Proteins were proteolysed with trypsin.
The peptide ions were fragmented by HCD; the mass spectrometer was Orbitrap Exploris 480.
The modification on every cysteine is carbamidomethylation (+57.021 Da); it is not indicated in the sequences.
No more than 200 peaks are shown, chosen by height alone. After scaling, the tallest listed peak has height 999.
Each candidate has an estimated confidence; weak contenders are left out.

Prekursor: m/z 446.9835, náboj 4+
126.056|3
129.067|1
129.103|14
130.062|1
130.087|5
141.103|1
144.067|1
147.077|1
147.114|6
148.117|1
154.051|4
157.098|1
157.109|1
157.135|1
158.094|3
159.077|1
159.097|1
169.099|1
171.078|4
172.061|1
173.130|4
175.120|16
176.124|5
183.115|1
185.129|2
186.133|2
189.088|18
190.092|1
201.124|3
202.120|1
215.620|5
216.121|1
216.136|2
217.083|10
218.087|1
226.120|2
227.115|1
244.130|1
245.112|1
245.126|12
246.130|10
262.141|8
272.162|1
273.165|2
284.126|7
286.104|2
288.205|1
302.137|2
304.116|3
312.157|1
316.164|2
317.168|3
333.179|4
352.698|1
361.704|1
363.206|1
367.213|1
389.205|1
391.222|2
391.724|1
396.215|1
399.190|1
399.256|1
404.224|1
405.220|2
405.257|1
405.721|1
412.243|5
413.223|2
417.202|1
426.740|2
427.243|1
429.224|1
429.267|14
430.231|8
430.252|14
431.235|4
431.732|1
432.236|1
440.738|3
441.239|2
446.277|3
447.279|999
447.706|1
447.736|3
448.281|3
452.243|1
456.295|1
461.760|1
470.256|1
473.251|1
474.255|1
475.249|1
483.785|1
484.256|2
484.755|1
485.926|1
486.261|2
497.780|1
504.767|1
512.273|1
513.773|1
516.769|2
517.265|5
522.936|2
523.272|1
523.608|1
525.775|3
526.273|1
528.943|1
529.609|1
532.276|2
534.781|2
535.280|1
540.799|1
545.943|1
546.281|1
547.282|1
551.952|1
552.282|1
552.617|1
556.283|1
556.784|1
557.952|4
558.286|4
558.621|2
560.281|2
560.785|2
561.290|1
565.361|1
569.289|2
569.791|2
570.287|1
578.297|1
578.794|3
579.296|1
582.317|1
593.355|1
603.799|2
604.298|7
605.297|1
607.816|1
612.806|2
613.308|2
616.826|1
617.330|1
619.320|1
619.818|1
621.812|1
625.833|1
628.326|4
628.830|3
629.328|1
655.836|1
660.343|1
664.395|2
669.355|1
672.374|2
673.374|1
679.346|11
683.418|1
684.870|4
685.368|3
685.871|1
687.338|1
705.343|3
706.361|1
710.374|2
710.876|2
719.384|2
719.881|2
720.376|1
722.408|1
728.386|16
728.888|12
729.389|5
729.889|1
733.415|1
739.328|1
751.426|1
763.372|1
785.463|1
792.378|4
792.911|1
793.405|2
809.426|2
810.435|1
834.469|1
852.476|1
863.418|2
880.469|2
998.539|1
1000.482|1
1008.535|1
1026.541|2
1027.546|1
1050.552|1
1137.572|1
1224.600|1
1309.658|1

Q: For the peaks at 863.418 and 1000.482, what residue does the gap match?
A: The spacing of 137.064 matches histidine (H), whose residue mass is 137.059.

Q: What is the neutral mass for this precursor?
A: Multiplying (m/z − 1.00728) by 4 gives a neutral mass of 1783.905 Da.

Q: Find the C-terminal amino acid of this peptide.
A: Lysine [K].

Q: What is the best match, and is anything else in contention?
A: ISESLVRHASTSSPADK
Estimated confidence: secure, 99%

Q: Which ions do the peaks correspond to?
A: 129.10: y1-H2O, 130.09: y1-NH3, 147.11: y1, 148.12: y1 M+1, 173.13: a2, 183.12: b2-H2O, 201.12: b2, 215.62: y4 2+, 216.12: y4 2+ M+1, 244.13: y2-H2O, 245.11: y2-NH3, 262.14: y2, 284.13: int(PAD), 286.10: int(SES-H2O), 304.12: int(SES), 312.16: b3-H2O, 333.18: y3, 389.21: a4, 399.19: b4-H2O, 417.20: b4, 430.23: y4, 431.24: y4 M+1, 432.24: y4 M+2, 452.24: int(RHAS), 456.30: int(SLVR), 461.76: b8 2+, 485.93: y14 3+, 512.27: b5-H2O, 517.27: y5, 528.94: y15 3+, 540.80: b10 2+, 557.95: y16 3+, 558.29: y16 3+ M+1, 558.62: y16 3+ M+2, 578.79: y11 2+, 579.30: y11 2+ M+1, 582.32: b11-H2O 2+, 604.30: y6, 605.30: y6 M+1, 619.32: y12-H2O 2+, 619.82: y12-NH3 2+, 625.83: b12-H2O 2+, 628.33: y12 2+, 628.83: y12 2+ M+1, 629.33: y12 2+ M+2, 669.36: b13-H2O 2+, 684.87: y13 2+, 685.37: y13 2+ M+1, 685.87: y13 2+ M+2, 687.34: y7-H2O, 705.34: y7, 719.38: y14-H2O 2+, 719.88: y14-H2O 2+ M+1, 720.38: y14-H2O 2+ M+2, 728.39: y14 2+, 728.89: y14 2+ M+1, 729.39: y14 2+ M+2, 729.89: y14 2+ M+3, 785.46: b7, 792.38: y8, 792.91: y15 2+, 863.42: y9, 1000.48: y10